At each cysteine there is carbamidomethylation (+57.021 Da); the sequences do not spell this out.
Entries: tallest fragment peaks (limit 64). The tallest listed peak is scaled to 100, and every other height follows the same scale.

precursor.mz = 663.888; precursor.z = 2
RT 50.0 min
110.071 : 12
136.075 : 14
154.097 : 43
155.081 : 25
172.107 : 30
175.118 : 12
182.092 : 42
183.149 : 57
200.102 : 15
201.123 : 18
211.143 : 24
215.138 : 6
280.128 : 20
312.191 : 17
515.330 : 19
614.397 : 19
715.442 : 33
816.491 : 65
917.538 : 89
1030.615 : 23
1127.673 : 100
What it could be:
#1 QAPLTTTVINIR (99%)
Mods: none
Molecular formula: C58H103N17O18
Explained intensity: 86%
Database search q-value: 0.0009
Residues the ladder does not order: Q1-A2, I9-I11
Explained peaks:
y1 175.118
y4 515.330
y5 614.397
y6 715.442
y7 816.491
y8 917.538
y9 1030.615
y10 1127.673
b2 200.102
b2-H2O 182.092
b3-NH3 280.128
a2 172.107
internal PL-CO 183.149
internal TV 201.123
internal PL 211.143
internal LT 215.138
internal PLT 312.191

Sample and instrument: Source organism: Bos taurus. Sample conditions: strain: TBL20 (BL20 infected with Theileria annulata Hissar); material: extracellular vesicles from culture supernatant; treatment: Theileria annulata infection; time: 12 hours conditioning; medium: RPMI with 20% EV-depleted fetal calf serum; extract: ultracentrifugation EV pellet, tryptic digest. The protease here was trypsin. Measured on Q Exactive.